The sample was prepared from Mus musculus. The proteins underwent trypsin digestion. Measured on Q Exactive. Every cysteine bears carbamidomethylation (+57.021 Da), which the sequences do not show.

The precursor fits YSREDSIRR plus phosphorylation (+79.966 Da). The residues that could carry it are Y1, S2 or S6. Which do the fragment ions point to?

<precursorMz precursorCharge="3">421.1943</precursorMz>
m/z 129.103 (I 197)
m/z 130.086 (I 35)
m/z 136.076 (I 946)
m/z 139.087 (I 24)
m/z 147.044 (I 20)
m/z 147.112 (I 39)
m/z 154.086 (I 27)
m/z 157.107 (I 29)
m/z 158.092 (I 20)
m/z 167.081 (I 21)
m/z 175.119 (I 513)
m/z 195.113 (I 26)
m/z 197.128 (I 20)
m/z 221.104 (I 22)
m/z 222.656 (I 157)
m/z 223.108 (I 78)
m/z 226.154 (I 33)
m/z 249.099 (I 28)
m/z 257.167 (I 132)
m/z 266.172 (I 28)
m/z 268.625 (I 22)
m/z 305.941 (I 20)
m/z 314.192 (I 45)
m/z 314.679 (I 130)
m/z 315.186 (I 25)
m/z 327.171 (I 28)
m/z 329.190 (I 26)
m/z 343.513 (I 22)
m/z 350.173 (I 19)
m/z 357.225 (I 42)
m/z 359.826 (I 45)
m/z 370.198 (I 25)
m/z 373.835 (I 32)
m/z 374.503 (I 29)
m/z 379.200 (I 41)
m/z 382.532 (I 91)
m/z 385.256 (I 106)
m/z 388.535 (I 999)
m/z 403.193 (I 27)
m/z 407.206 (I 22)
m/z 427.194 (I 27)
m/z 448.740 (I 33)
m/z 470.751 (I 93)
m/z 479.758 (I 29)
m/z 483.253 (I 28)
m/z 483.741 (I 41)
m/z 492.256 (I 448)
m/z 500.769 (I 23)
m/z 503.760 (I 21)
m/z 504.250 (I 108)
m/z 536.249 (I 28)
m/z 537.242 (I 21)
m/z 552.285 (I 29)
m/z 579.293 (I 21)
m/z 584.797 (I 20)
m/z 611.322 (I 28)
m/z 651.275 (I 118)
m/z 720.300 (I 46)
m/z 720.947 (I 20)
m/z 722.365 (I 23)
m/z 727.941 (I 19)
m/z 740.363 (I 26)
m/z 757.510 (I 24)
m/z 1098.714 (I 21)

What is seen for b4(2+) at 268.625, b4 at 536.249 and b5 at 651.275 fits S6 and does not fit S2. Checked against b4(2+) at 268.625, b4 at 536.249 and b5 at 651.275: S6 fits, no fit for Y1. The modification is located at S6, i.e. YSREDS(ph)IRR.

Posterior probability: 99%
Ions assigned:
- 136.08: Y immonium
- 157.11: y1-H2O
- 158.09: y1-NH3
- 175.12: y1
- 222.66: y3(2+)
- 223.11: a2
- 257.17: y4-H3PO4(2+)
- 268.63: b4(2+)
- 314.19: y2-NH3
- 314.68: y5-H3PO4(2+)
- 379.20: y6-H3PO4(2+)
- 388.54: parent-H3PO4(3+)
- 407.21: b3
- 500.77: y8-H3PO4(2+)
- 536.25: b4
- 651.28: b5
- 720.30: b6-H3PO4